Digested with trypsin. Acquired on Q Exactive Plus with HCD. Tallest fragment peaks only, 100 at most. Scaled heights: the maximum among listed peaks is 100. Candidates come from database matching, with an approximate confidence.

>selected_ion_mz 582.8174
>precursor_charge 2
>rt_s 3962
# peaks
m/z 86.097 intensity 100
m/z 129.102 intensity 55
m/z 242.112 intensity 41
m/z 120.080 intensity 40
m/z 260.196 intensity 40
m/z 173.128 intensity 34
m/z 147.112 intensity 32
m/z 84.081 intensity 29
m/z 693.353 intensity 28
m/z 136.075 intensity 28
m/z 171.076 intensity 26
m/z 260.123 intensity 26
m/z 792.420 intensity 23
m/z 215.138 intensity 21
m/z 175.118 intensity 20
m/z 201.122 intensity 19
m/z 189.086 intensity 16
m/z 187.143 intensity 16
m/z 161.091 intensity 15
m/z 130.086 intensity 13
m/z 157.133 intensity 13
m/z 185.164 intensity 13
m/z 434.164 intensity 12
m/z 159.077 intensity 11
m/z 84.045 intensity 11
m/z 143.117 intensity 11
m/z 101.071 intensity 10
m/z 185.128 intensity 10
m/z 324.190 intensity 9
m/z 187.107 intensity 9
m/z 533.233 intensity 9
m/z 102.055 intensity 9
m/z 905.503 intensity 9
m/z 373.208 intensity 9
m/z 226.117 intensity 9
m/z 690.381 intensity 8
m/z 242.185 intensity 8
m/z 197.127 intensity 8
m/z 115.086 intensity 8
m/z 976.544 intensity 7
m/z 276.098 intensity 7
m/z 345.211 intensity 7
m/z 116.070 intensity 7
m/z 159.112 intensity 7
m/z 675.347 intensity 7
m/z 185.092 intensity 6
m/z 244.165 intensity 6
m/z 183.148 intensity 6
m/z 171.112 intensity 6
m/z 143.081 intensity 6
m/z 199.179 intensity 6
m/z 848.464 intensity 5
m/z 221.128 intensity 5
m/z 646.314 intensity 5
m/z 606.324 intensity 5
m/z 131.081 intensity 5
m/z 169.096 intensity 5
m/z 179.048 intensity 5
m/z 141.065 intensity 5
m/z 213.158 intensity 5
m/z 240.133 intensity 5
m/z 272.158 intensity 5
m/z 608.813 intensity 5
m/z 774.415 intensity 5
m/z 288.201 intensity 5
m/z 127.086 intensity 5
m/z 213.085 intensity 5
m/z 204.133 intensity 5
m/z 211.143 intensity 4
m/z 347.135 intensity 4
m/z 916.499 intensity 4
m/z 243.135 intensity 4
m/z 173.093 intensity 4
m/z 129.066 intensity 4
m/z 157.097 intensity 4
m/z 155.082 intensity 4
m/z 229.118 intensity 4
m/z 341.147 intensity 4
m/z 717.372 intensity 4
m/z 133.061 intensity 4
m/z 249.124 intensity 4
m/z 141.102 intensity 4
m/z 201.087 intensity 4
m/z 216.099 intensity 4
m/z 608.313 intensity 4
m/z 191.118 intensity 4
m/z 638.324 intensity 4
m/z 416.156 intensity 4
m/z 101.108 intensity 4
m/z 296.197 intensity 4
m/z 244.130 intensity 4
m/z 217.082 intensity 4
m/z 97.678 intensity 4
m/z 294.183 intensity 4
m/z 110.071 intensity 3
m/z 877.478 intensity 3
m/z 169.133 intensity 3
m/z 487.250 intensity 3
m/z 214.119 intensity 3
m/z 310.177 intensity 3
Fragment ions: 147.112 is y1 +K | 260.196 is y2 +L | 606.324 is y5 +GAW(diox) | 693.353 is y6 +S | 792.420 is y7 +V | 905.503 is y8 +I | 976.544 is y9 +A | 189.086 is b2 +TS | 260.123 is b3 +A | 373.208 is b4 +I | 129.102 is y1-H2O | 130.086 is y1-NH3 | 242.185 is y2-H2O | 675.347 is y6-H2O | 774.415 is y7-H2O | 171.076 is b2-H2O | 242.112 is b3-H2O | 161.091 is a2 | 345.211 is a4 | 216.099 is internal SGA | 226.117 is internal VSG-H2O | 244.130 is internal VSG | 272.158 is internal SAI | 347.135 is internal GAW(diox) | 434.164 is internal SGAW(diox) | 84.081 is imm. K-NH3 | 86.097 is imm. L/I | 101.108 is imm. K
Sequence: TSAIVSGAW(diox)LK
Reliability: 85%
PTMs: dioxidation on W9 | Calculated mass: 1163.6186 Da | Mass error: +1.4 ppm | Intensity explained: 50% | Bond coverage: 7 of 10 | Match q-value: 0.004 | Precursor neutral mass: 1163.620 Da | Order taken from the database: T1-S2, G7-W9